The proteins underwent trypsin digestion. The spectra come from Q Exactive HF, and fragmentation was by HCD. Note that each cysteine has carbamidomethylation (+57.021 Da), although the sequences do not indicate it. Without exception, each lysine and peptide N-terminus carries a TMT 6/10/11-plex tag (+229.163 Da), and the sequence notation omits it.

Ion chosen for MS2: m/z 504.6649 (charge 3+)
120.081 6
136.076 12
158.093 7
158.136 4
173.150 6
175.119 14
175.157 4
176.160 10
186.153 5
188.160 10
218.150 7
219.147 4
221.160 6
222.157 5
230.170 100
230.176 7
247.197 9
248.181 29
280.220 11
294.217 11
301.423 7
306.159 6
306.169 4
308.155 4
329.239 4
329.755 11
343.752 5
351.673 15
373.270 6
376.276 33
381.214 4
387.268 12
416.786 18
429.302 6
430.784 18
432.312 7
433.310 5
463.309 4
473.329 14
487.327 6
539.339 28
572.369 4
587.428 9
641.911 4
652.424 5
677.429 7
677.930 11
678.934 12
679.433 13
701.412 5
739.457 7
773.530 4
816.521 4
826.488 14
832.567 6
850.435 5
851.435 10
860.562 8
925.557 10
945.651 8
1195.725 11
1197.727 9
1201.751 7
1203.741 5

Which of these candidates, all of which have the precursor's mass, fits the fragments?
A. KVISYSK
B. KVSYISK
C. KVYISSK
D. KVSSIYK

The answer is D. Matched ions (b and y): 7 for A, 10 for B, 7 for C and 14 for D.

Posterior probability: 99%
Assigned peaks: 230.170 [tag ion] | 376.276 [y1] | 539.339 [y2] | 430.784 [b4++] | 826.488 [y5] | 387.268 [b3++] | 136.076 [immonium Y] | 294.217 [b1++] | 925.557 [y6] | 587.428 [b1] | 860.562 [b4] | 739.457 [y4] | 832.567 [a4] | 487.327 [b5++] | 652.424 [y3] | 343.752 [b2++] | 773.530 [b3]